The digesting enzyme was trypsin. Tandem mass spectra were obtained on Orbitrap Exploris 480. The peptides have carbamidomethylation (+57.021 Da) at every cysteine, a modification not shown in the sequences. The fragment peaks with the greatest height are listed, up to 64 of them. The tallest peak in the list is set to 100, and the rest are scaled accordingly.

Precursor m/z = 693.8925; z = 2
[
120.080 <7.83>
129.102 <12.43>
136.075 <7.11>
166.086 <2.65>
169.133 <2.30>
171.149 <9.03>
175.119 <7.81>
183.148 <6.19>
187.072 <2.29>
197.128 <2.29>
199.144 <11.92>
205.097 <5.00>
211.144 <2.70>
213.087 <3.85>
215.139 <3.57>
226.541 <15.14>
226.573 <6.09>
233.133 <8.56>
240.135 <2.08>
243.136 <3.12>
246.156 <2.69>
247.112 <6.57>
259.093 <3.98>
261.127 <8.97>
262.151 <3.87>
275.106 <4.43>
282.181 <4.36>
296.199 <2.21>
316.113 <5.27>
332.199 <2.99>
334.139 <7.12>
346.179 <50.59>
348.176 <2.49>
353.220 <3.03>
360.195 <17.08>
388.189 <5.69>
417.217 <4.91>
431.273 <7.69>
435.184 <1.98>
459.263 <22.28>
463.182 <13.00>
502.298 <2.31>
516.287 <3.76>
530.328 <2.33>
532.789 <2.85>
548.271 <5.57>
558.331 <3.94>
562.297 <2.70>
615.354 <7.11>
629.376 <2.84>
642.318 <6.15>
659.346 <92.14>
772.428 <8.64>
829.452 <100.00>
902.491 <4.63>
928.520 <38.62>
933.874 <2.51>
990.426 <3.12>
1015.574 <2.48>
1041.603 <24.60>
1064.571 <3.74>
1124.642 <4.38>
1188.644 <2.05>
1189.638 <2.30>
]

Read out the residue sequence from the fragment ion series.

The precursor ion (m/z 693.8925, charge 2+) has a neutral mass of 1385.770 Da.

y series read C-terminus first; origin at water plus a proton (19.018):
y1 175.119: +156.101 = R
y2 246.156: +71.037 = A
y(n) 562.297: +316.141 = a gap that may be C(+57.02) + R (this step gives no order)
y(n) 659.346: +97.049 = P
y(n) 772.428: +113.082 = L/I
y(n) 829.452: +57.024 = G
y(n) 928.520: +99.068 = V
y(n) 1041.603: +113.083 = L/I
y(n) 1188.644: +147.041 = M(+15.99)
MH+ minus the last y ion: 198.13 = a mass that would fit V + V

b ions, from the N-terminus, starting at a proton (1.007):
b2 199.144: +198.137 = a mass that would fit V + V
b3 346.179: +147.035 = M(+15.99)
b4 459.263: +113.084 = L/I
b5 558.331: +99.068 = V
b6 615.354: +57.023 = G

Result: [gap 198.137]M(ox)LVGLP[gap 316.141]AR, incomplete where a mass is shown. L is written for L/I.

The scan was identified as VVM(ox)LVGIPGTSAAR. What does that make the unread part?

VV weighs 198.137, for the gap of 198.137.
GTSA weighs 316.138, for the gap of 316.141.
Calculated mass 1385.770 Da; observed 1385.770 Da.

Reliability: 99%
Labelled peaks: y1 at 175.119 | y2 at 246.156 | y6 at 562.297 | y7 at 659.346 | y8 at 772.428 | y9 at 829.452 | y10 at 928.520 | y11 at 1041.603 | y12 at 1188.644 | b2 at 199.144 | b3 at 346.179 | b4 at 459.263 | b5 at 558.331 | b6 at 615.354 | y7-NH3 at 642.318 | y12-CH4SO at 1124.642 | b3-CH4SO at 282.181 | a2 at 171.149 | internal IP-CO at 183.148 | internal IP at 211.144 | internal M(ox)L-CO at 233.133 | internal VM(ox) at 247.112 | internal M(ox)L at 261.127 | internal VM(ox)L at 360.195 | internal M(ox)LVG at 417.217 | y12+i at 1189.638